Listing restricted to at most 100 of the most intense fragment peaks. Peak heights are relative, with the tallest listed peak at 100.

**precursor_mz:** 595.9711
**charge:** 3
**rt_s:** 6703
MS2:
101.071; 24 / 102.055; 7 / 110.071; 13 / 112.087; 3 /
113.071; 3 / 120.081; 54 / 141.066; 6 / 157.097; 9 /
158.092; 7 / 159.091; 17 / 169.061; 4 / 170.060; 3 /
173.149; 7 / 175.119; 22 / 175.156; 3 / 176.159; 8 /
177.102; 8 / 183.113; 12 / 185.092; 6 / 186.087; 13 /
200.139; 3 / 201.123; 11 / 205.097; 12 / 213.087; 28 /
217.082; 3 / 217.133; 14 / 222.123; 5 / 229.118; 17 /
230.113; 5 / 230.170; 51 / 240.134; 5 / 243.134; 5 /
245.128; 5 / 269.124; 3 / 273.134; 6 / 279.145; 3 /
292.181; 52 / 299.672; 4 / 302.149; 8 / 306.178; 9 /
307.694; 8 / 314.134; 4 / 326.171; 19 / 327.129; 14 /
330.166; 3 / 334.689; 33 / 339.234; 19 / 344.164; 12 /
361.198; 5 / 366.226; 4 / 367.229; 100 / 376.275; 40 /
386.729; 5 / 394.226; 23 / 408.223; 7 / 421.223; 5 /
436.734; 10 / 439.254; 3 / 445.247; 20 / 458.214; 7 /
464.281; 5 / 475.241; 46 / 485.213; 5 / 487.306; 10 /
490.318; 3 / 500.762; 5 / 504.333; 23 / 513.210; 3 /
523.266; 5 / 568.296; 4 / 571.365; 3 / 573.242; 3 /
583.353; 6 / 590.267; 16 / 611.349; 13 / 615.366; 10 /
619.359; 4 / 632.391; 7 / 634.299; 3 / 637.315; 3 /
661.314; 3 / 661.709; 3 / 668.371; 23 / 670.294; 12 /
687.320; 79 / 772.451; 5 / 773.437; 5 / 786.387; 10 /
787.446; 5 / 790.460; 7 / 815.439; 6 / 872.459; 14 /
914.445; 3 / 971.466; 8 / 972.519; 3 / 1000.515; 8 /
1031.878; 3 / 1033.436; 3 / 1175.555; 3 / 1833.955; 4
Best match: [TMT6plex]-HPFGFGQVPDNWR 0.99
Formula: C81[13C]4H117N22[15N]O20 | Theoretical neutral mass: 1784.8950 Da | Error: -2.0 ppm | Source protein: Lysyl oxidase homolog 1 (Loxl1, P97873) | Location: 117-129 | Species: Mus musculus | Measured neutral mass: 1784.891 Da | Residues whose order the peaks leave open: none
Annotated peaks: 367.229 -> b1, 687.320 -> y5, 120.081 -> immonium F, 230.170 -> tag ion, 475.241 -> y3, 334.689 -> b4++, 213.087 -> int. PD, 101.071 -> immonium Q, 668.371 -> b4, 175.119 -> y1, 339.234 -> a1, 159.091 -> immonium W, 590.267 -> y4, 872.459 -> b6, 327.129 -> int. PDN, 217.133 -> int. PF-CO, 110.071 -> immonium H, 186.087 -> int. GQ, 611.349 -> b3, 205.097 -> int. FG, 344.164 -> y5++, 670.294 -> y5-NH3, 436.734 -> b6++, 786.387 -> y6, 306.178 -> b3++, 302.149 -> int. PFG, 971.466 -> y8, 1000.515 -> b7, 177.102 -> int. FG-CO, 158.092 -> y1-NH3, 458.214 -> y3-NH3, 408.223 -> b5++, 185.092 -> int. PD-CO, 815.439 -> b5, 583.353 -> a3, 361.198 -> y2, 787.446 -> a5, 464.281 -> b2, 245.128 -> int. PF, 500.762 -> b7++, 513.210 -> int. PDNW, 634.299 -> int. PFGFGQ, 914.445 -> y7, 573.242 -> y4-NH3, 112.087 -> immonium R-NH3, 972.519 -> a7, 1175.555 -> y10

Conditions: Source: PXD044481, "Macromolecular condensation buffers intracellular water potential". Sample from Mus musculus. Digestion enzyme: trypsin. Which instrument and fragmentation? Q Exactive and HCD.